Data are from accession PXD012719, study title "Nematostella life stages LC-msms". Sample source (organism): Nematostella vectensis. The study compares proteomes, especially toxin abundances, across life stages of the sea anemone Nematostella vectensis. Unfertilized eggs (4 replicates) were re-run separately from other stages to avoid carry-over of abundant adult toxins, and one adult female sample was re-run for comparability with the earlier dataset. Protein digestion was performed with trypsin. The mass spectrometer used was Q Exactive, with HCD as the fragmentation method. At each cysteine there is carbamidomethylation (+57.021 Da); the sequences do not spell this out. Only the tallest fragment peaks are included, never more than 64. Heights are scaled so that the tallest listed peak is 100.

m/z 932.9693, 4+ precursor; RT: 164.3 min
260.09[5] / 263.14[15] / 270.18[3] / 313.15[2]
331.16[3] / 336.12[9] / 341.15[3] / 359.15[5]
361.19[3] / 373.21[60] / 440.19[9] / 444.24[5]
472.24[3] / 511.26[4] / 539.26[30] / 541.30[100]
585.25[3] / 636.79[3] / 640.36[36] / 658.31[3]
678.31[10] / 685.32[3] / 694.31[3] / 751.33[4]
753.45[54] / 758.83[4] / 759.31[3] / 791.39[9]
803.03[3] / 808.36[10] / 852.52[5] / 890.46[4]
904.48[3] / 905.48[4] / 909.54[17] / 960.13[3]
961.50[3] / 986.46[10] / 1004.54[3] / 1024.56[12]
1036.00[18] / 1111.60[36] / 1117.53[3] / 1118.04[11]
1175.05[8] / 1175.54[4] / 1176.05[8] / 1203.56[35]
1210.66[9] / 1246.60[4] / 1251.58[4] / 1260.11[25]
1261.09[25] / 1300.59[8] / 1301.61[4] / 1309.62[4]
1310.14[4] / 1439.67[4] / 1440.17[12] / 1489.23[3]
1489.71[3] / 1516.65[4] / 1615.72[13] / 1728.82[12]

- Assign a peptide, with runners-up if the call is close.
  SSGAHVPDSFDSLSEVIKDVYDGLVSDGVIVPAPEK
Conf.: 0.99
Runners-up: n/a

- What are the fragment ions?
  internal-SDG	260.09
internal-VY	263.14
internal-GLV	270.18
internal-YDG	336.12
internal-VSDG	359.15
y3	373.21
b5	440.19
y4	444.24
a6	511.26
b6	539.26
y5	541.30
b12-H2O 2+	585.25
y6	640.36
b14 2+	694.31
b8	751.33
y7	753.45
b15 2+	758.83
b16 2+	808.36
y8	852.52
y9	909.54
b19 2+	986.46
y10	1024.56
b20 2+	1036.00
y11	1111.60
b21 2+	1117.53
b22 2+	1175.05
b23 2+	1203.56
y12	1210.66
b24-NH3 2+	1251.58
b24 2+	1260.11
b13	1300.59
b25 2+	1309.62
b15	1516.65
b16	1615.72
b17	1728.82